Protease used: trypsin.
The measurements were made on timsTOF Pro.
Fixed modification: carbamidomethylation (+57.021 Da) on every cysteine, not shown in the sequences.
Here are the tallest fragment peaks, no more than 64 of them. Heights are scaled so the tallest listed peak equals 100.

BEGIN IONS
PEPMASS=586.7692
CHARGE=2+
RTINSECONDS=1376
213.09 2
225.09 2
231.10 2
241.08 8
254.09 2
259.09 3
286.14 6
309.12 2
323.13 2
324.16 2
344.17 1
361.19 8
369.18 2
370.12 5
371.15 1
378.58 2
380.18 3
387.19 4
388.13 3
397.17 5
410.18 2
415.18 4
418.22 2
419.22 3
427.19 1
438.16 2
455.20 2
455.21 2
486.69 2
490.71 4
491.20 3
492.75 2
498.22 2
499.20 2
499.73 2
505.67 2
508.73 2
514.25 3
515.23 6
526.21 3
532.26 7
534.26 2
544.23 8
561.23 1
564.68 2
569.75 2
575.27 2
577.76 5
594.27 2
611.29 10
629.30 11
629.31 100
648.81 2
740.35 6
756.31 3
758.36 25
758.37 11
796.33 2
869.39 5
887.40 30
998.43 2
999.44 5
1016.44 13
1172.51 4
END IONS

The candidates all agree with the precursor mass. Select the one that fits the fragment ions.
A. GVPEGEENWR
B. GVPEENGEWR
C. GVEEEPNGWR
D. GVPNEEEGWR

GVEEEPNGWR, listed as C.

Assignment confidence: high
Labelled peaks: 241.08 (int. EE-H2O), 259.09 (int. EE), 286.14 (b3), 344.17 (y2-NH3), 361.19 (y2), 370.12 (int. EEE-H2O), 387.19 (a4), 388.13 (int. EEE), 397.17 (b4-H2O), 415.18 (b4), 418.22 (y3), 499.73 (y8-H2O 2+), 508.73 (y8 2+), 514.25 (y4-H2O), 515.23 (y4-NH3), 526.21 (b5-H2O), 532.26 (y4), 544.23 (b5), 577.76 (parent-H2O 2+), 629.31 (y5), 740.35 (y6-H2O), 758.36 (y6), 869.39 (y7-H2O), 887.40 (y7), 998.43 (b9), 1016.44 (y8)